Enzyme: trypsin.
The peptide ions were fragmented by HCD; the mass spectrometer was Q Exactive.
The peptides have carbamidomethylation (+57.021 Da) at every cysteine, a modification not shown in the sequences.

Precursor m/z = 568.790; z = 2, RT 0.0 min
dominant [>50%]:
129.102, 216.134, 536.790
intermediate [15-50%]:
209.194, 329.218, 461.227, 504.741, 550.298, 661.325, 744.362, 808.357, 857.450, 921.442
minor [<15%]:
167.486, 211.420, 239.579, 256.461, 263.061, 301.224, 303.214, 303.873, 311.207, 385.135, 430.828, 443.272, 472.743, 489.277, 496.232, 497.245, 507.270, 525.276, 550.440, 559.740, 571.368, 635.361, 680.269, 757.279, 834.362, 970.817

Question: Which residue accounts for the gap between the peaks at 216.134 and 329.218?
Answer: Measured gap 113.084 versus residue mass 113.084: a match to leucine or isoleucine (L/I).

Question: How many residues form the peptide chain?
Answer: Number of residues: 10.

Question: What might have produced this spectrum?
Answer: {"SKIM[+15.9949]GDADRK": "99%"}

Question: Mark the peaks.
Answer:
mz,ion
303.214,y2
489.277,y4
661.325,y6
808.357,y7
921.442,y8
461.227,y8++
525.276,y9++
216.134,b2
329.218,b3
834.362,b8
129.102,y1-H2O
744.362,y7-CH4SO
857.450,y8-CH4SO
311.207,b3-H2O
301.224,a3
536.790,parent-CH4SO++

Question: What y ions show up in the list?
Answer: y2, y4, y6, y7, y8 and y9.

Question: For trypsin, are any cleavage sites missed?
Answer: No cut occurred after K2 and R9, so the count is 2.

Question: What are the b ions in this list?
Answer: b2, b3 and b8.